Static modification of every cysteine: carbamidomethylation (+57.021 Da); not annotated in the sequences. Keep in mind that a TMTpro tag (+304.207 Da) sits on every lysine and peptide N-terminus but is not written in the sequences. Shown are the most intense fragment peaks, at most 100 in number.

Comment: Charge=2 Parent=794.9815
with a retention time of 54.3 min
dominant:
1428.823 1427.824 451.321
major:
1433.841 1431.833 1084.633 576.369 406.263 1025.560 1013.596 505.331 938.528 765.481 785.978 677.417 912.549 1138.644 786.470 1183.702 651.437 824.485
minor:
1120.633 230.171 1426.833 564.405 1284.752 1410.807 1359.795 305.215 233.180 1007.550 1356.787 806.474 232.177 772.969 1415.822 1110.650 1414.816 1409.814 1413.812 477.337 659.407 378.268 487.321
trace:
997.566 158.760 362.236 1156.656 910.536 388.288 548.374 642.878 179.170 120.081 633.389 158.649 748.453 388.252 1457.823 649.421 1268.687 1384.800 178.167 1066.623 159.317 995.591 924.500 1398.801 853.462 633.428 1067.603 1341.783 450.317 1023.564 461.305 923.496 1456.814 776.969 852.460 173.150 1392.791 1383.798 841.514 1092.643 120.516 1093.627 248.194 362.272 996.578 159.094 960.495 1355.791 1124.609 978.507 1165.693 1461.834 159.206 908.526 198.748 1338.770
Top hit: TVATFNSIK (firm)
PTMs: only the fixed ones | Monoisotopic mass: 1587.9481 Da | Mass error: +0.2 ppm | Explained intensity: 56% | Backbone bonds with an ion: 8 of 8 | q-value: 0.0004 | Species: Mus musculus | Observed mass: 1587.948 Da | Specificity: one end was not made by the enzyme | Order not fixed by the main ion series: none
Ions assigned: 120.081 imm. F | 305.215 tag ion | 378.268 a(1)+ | 406.263 b(1)+ | 451.321 y(1)+ | 477.337 a(2)+ | 487.321 b(2)-H2O+ | 505.331 b(2)+ | 548.374 a(3)+ | 564.405 y(2)+ | 576.369 b(3)+ | 633.428 y(3)-H2O+ | 649.421 a(4)+ | 651.437 y(3)+ | 659.407 b(4)-H2O+ | 677.417 b(4)+ | 748.453 y(4)-NH3+ | 765.481 y(4)+ | 785.978 precursor-H2O++ | 786.470 precursor-NH3++ | 806.474 b(5)-H2O+ | 824.485 b(5)+ | 910.536 a(6)+ | 912.549 y(5)+ | 938.528 b(6)+ | 995.591 y(6)-H2O+ | 996.578 y(6)-NH3+ | 997.566 a(7)+ | 1007.550 b(7)-H2O+ | 1013.596 y(6)+ | 1025.560 b(7)+ | 1066.623 y(7)-H2O+ | 1067.603 y(7)-NH3+ | 1084.633 y(7)+ | 1110.650 a(8)+ | 1120.633 b(8)-H2O+ | 1138.644 b(8)+ | 1165.693 y(8)-H2O+ | 1183.702 y(8)+

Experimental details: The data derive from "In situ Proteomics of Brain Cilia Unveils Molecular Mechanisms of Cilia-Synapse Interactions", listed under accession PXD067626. Sample source (organism): Mus musculus. Conditions of this sample: extract: streptavidin-enriched biotinylated proteins; fraction: fraction 10. Digested with trypsin. Which fragmentation method? HCD.